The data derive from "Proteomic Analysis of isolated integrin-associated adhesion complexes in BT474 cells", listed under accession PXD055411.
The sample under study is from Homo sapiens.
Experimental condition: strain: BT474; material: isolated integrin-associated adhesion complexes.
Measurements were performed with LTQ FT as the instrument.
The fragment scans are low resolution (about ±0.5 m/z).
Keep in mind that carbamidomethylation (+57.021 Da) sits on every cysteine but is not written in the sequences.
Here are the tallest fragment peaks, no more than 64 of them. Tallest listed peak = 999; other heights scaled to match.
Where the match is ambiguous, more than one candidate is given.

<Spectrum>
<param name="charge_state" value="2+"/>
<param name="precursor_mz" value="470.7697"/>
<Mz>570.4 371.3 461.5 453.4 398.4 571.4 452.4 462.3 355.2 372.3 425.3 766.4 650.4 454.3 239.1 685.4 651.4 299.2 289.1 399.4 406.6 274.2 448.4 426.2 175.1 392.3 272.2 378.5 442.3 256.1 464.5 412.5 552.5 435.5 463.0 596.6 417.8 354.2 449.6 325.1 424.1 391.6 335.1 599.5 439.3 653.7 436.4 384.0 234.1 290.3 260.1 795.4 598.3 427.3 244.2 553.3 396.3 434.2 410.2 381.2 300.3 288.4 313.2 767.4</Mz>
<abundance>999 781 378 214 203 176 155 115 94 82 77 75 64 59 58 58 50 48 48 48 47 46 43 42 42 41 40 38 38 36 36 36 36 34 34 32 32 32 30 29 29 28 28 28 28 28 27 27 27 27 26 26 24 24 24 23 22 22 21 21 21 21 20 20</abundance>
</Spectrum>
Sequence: TP(ox)RPGAGLR (prob. 0.60) / SRKPEAPR (prob. 0.05)
The fragments do not clearly separate these candidates.
Marked peaks for the leading candidate: 175.1 (y1), 570.4 (y6), 371.3 (b3), 766.4 (b8), 354.2 (b3-17), 461.5 (parent-18^2+), 372.3 (b3 iso1), 571.4 (y6 iso1), 767.4 (b8 iso1)